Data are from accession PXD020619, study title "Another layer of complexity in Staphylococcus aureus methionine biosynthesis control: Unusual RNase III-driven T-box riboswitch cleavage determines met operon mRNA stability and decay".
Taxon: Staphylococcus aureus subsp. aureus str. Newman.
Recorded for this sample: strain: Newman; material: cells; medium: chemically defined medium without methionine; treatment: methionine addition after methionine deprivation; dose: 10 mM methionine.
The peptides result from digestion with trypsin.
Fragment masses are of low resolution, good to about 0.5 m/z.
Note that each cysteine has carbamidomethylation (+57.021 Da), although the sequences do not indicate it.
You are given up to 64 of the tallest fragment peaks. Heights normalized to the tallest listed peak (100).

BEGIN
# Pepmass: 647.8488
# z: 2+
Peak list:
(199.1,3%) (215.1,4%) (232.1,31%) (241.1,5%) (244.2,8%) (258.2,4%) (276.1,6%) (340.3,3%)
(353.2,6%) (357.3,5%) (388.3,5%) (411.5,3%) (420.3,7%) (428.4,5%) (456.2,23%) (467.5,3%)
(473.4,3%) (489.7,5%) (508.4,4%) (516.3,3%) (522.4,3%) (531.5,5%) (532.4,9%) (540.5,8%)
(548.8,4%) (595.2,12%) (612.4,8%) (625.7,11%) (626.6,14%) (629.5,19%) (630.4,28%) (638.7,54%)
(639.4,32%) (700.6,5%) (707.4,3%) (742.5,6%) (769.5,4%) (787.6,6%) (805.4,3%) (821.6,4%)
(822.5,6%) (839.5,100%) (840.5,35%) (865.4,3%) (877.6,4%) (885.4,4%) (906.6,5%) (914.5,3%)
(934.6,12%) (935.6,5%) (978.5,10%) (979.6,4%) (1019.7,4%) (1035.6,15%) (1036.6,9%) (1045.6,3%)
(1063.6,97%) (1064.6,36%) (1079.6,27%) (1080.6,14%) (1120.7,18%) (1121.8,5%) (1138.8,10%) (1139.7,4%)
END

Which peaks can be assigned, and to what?
199.1 -> b2, 215.1 -> y2-NH3, 232.1 -> y2, 420.3 -> y7++, 428.4 -> a4, 456.2 -> b4, 508.4 -> y4, 532.4 -> b9++, 595.2 -> y5, 638.7 -> precursor-H2O++, 700.6 -> b6, 742.5 -> y6, 769.5 -> b7-H2O, 787.6 -> b7, 822.5 -> y7-NH3, 839.5 -> y7, 840.5 -> y7 13C, 934.6 -> b8, 935.6 -> b8 13C, 978.5 -> y8-NH3, 979.6 -> y8-NH3 13C, 1035.6 -> a9, 1045.6 -> b9-H2O, 1063.6 -> b9, 1064.6 -> b9 13C, 1079.6 -> y9-NH3, 1080.6 -> y9-NH3 13C, 1120.7 -> b10, 1121.8 -> b10 13C

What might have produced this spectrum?
VVTRPFSFEGR
Confidence: 99%

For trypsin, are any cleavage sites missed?
No, none.

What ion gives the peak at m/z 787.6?
At m/z 787.6 the ion is b7, which denotes the first 7 residues (VVTRPFS), charge 1+.

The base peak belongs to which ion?
It is y7 at m/z 839.5: the last 7 residues (PFSFEGR), charge 1+.

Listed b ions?
b2, b4, b6, b7, b8, b9 and b10.